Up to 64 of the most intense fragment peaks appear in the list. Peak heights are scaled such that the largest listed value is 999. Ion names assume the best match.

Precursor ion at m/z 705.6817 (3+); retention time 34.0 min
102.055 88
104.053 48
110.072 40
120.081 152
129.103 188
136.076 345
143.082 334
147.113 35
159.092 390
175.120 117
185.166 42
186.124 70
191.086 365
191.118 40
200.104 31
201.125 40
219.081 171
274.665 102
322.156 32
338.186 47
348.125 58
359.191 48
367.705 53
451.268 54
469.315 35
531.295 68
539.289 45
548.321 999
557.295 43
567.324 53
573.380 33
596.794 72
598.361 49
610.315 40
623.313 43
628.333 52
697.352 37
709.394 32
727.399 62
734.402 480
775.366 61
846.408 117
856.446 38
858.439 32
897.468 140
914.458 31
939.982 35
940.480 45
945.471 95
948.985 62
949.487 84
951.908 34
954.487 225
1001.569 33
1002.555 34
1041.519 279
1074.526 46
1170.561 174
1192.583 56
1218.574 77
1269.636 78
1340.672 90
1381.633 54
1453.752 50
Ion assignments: 102.055 imm(E), 104.053 imm(M), 136.076 imm(Y), 159.092 imm(W), 175.120 y1, 186.124 internal-GK, 191.086 a2, 219.081 b2, 274.665 y4 2+, 338.186 y2, 348.125 b3, 359.191 y5-NH3 2+, 367.705 y5 2+, 451.268 y3, 531.295 y4-NH3, 548.321 y4, 734.402 y5, 775.366 b7, 846.408 b8, 897.468 y6, 939.982 y16-H2O 2+, 940.480 y16-H2O 2+ M+1, 945.471 b9, 948.985 y16 2+, 949.487 y16 2+ M+1, 954.487 y7, 1041.519 y8, 1074.526 b10, 1170.561 y9, 1218.574 b12, 1269.636 y10, 1340.672 y11, 1381.633 b13, 1453.752 y12
Candidates:
  SMEEGKLAVESGYWPLYR, 0.99
Modifications: none; Calculated mass: 2114.0143 Da; Error: +4.2 ppm; Intensity explained: 74%; Bonds covered: 14 of 17; Order taken from the database: S1-M2, E4-K6

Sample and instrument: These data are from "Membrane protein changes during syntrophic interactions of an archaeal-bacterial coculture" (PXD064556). Species in the dataset: Nitratidesulfovibrio vulgaris str. Hildenborough and Methanococcus maripaludis S2. Recorded for this sample: material: whole cells; medium: CCMA medium, anaerobic, 37 °C; time: stationary phase. Proteins were digested with trypsin. Tandem mass spectra were obtained on Orbitrap Exploris 480 by means of HCD fragmentation.